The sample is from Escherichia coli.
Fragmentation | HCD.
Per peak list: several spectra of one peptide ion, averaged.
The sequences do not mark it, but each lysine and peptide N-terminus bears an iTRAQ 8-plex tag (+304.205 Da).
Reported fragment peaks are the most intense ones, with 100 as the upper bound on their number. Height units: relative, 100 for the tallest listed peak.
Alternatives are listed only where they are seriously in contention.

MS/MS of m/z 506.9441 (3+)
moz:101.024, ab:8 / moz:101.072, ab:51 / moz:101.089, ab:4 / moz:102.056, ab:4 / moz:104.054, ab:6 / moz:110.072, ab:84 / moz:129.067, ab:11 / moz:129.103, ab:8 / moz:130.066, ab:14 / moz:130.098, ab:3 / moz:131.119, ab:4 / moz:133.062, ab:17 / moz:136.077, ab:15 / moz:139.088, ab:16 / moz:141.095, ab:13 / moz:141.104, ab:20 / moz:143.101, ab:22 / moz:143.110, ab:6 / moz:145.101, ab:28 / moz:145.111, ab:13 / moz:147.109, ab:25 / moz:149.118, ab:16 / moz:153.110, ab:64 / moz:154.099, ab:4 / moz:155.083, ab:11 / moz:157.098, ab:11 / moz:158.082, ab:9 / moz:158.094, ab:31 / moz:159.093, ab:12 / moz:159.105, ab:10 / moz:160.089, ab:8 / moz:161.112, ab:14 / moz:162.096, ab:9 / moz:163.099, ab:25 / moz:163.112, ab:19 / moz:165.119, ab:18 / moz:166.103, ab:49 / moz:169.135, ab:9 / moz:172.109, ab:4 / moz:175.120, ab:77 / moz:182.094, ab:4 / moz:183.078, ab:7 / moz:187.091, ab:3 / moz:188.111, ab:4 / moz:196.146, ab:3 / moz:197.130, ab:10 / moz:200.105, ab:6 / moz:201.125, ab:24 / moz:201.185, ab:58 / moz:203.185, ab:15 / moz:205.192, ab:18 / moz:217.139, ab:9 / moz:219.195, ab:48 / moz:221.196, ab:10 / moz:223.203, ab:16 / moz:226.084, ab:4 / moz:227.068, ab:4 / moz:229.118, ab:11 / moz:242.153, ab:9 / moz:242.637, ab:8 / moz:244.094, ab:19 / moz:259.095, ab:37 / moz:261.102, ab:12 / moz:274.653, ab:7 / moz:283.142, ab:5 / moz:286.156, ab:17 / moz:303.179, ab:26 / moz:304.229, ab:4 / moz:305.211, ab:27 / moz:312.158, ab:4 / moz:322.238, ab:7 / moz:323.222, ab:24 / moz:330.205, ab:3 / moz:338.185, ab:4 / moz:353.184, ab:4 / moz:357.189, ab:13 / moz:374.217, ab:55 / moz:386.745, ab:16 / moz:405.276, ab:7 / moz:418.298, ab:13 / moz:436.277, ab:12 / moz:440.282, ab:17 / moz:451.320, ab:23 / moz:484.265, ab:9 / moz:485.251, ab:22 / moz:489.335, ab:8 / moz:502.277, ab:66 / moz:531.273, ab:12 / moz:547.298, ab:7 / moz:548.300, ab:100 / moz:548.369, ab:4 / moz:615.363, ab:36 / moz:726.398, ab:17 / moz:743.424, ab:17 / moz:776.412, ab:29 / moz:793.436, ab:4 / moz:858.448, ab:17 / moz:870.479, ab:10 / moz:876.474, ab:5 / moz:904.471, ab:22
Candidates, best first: {"QDLDQLQAGAR": 0.99}
Chemical formula: C56[13C]7H107N20[15N]O22
Calculated mass: 1517.8105 Da
Cleavages seen: 8 of 10
Protein: Cysteine--tRNA ligase (cysS, P21888)
Residues: 158-168
Protein's organism: Escherichia coli
Residues whose order the peaks leave open: Q1-D2, G9-A10
Fragment annotation: 101.072: Q immonium, 158.094: y1-NH3, 175.120: y1, 200.105: int. AGA, 286.156: y3-NH3, 303.179: y3, 305.211: tag ion, 357.189: y4-NH3, 374.217: y4, 405.276: a1, 485.251: y5-NH3, 502.277: y5, 531.273: b2-NH3, 548.300: b2, 615.363: y6, 726.398: y7-NH3, 743.424: y7, 776.412: b4, 858.448: y8, 876.474: a5, 904.471: b5